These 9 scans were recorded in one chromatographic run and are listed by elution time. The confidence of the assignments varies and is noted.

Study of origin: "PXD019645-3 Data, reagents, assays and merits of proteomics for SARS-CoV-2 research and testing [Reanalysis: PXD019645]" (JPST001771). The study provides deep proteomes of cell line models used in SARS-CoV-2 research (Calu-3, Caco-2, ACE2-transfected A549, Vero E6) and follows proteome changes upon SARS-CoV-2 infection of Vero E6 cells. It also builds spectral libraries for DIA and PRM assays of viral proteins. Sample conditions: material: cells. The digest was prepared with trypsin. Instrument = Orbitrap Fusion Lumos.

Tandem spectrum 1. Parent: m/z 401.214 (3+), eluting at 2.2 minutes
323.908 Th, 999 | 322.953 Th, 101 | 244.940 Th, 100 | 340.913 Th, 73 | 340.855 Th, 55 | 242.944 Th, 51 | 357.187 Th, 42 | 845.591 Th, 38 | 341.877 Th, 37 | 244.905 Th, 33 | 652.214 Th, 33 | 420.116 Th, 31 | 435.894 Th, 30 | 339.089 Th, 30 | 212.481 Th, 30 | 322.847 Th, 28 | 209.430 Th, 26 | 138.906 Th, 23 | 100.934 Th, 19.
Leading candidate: not identified
Observed mass: 1200.620 Da

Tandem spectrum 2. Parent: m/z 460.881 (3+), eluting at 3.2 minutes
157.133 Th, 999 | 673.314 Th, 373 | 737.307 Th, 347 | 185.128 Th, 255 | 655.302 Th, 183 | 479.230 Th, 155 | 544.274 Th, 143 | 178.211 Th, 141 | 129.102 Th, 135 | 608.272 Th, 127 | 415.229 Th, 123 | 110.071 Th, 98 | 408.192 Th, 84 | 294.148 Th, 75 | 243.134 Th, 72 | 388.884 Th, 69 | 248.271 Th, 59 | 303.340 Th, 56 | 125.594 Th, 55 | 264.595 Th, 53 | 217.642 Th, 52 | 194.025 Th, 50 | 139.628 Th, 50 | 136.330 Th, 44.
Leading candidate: unknown
Observed mass: 1379.621 Da

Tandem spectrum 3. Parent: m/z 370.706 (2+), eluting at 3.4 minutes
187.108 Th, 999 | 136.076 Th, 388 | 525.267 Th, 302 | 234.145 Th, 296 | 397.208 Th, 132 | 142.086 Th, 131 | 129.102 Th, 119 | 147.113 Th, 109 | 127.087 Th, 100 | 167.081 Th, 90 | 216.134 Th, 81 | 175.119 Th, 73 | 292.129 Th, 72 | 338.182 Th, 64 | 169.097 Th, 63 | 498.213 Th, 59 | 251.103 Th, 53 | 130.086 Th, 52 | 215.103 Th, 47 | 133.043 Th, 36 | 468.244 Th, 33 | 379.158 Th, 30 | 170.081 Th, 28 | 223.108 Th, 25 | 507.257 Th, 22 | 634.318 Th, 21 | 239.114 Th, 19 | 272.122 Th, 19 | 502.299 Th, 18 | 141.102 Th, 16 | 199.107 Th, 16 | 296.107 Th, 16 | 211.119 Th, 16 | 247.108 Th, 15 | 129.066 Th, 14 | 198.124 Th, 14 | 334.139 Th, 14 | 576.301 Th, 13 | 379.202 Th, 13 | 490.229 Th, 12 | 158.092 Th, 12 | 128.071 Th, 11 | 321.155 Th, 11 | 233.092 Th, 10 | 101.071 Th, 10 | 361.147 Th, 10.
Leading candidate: unassigned
Observed mass: 739.397 Da

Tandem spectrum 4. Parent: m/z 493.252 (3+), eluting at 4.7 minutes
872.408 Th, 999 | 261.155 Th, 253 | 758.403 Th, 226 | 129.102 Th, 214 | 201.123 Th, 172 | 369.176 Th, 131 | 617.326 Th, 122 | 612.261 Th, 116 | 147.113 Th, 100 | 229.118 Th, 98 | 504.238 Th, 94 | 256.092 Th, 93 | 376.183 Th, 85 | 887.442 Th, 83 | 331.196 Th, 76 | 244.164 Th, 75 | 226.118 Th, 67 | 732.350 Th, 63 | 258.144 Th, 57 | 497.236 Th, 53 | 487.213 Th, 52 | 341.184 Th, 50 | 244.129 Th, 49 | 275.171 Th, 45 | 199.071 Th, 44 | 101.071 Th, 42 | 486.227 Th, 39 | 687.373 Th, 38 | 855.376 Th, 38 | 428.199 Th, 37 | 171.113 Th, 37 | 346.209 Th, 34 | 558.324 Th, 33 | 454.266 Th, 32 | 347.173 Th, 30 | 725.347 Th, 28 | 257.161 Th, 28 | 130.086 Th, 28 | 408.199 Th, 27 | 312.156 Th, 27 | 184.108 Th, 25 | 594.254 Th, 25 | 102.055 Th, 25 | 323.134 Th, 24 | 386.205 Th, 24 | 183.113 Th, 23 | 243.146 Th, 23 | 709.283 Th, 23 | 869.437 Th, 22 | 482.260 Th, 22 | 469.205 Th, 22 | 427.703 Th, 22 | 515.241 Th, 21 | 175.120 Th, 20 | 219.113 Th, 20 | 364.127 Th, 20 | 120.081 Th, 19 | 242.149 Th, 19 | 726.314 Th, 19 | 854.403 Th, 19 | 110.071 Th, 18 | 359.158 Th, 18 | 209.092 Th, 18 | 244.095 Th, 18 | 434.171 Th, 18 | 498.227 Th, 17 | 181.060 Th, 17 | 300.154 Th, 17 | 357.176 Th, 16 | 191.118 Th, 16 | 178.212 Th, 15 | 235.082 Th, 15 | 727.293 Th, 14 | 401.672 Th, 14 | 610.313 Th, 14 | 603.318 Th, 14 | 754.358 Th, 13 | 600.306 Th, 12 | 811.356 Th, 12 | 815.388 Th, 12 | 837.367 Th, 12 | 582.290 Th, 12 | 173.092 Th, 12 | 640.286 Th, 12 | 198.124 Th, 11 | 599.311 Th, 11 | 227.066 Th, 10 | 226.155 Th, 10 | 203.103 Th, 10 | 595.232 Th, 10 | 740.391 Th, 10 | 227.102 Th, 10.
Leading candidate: no peptide assigned
Observed mass: 1476.734 Da

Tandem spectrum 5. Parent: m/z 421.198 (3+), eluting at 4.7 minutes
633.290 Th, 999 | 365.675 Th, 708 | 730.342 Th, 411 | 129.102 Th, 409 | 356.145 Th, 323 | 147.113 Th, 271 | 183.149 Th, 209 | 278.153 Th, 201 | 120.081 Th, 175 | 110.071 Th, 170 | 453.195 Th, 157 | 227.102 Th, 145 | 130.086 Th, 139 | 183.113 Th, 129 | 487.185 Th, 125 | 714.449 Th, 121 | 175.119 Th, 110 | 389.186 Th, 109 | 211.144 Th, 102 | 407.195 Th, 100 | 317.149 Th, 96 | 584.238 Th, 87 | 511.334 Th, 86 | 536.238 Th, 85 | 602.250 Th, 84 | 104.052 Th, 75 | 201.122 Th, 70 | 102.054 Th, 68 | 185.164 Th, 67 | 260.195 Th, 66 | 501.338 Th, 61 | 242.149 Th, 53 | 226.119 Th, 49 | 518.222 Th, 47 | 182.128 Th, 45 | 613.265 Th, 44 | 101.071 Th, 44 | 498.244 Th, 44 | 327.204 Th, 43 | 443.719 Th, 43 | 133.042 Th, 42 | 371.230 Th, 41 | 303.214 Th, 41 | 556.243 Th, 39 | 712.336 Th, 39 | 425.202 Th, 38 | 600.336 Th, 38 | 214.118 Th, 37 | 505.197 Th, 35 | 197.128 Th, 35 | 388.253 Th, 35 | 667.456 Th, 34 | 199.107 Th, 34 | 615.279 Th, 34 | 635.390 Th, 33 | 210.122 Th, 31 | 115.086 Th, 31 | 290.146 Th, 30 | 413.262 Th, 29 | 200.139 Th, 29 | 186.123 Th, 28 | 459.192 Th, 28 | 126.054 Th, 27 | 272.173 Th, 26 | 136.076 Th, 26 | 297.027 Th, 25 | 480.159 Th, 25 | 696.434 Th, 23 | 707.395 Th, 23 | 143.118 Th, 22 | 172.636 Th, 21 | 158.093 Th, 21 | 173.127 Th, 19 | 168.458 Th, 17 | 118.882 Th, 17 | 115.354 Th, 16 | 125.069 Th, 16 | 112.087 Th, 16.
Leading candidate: none found
Observed mass: 1260.572 Da

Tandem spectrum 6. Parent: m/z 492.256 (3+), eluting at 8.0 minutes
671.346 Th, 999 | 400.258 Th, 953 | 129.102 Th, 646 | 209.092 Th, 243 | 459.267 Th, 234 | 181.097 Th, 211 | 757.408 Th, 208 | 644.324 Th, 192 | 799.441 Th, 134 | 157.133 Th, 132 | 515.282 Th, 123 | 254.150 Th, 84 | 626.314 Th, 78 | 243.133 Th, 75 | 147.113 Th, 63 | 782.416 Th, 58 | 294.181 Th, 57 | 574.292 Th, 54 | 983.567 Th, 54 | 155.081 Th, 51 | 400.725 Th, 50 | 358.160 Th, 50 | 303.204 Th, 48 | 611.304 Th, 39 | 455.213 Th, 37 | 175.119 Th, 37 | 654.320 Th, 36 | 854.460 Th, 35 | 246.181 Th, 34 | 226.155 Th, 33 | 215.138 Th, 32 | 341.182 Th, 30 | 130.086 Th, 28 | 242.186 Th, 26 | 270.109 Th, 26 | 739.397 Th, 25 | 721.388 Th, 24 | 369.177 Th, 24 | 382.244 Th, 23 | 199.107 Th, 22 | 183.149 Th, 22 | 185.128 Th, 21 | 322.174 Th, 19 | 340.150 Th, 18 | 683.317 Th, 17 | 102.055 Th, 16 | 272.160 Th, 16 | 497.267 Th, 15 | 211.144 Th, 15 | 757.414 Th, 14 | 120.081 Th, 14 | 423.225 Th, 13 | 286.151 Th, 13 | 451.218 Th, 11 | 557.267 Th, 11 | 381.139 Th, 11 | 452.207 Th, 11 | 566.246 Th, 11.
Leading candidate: none found
Observed mass: 1473.746 Da

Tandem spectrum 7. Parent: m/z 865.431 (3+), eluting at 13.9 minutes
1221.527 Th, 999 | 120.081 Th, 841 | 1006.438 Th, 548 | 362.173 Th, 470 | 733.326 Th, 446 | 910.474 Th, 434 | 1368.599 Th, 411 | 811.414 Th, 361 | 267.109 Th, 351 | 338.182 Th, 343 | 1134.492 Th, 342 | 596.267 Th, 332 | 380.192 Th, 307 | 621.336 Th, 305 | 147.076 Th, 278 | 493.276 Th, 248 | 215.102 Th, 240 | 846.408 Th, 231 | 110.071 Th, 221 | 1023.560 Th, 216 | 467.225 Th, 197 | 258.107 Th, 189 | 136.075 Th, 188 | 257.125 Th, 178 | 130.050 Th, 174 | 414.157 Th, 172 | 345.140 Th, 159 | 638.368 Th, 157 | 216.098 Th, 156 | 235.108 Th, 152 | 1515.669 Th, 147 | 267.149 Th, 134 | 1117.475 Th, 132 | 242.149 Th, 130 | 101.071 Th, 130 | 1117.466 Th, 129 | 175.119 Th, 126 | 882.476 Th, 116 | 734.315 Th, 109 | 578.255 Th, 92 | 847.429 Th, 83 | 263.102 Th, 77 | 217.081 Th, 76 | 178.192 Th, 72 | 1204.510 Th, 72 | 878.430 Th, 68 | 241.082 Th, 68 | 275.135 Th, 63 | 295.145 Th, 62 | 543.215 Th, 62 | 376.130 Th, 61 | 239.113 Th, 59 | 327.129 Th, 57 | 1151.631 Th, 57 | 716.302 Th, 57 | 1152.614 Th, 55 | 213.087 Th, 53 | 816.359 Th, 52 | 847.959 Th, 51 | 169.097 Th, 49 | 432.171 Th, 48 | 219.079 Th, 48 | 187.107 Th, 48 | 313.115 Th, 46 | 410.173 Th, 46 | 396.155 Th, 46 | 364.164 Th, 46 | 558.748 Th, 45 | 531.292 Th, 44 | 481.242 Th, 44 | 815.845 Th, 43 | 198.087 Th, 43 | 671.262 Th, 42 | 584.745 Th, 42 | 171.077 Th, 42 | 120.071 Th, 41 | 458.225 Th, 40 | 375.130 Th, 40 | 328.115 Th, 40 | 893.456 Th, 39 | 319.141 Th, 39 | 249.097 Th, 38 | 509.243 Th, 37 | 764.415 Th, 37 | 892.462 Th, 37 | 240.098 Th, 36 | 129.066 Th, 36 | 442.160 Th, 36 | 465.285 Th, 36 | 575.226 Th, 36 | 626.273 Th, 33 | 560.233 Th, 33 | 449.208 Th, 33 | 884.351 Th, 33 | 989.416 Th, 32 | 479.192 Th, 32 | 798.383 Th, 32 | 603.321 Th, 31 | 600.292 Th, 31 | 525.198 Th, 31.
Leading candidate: unknown
Observed mass: 2593.271 Da

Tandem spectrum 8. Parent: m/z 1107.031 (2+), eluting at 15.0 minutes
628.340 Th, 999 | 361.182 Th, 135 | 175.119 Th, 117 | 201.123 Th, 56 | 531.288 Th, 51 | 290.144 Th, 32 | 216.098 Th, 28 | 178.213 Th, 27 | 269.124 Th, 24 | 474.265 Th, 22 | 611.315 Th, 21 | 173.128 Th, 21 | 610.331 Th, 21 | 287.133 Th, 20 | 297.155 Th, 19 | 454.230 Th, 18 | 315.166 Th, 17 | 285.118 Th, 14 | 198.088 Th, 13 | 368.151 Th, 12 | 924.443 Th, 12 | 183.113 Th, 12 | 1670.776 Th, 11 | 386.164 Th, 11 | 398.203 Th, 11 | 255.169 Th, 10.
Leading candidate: no confident match
Observed mass: 2212.047 Da

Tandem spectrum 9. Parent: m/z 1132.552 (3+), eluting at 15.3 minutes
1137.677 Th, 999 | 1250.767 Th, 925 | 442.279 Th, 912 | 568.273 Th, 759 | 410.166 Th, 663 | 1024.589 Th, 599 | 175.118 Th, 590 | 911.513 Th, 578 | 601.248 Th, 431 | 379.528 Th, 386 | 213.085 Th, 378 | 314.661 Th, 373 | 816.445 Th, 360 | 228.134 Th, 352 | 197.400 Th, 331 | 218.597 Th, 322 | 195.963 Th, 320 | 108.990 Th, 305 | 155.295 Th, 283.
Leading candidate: unknown
Observed mass: 3394.634 Da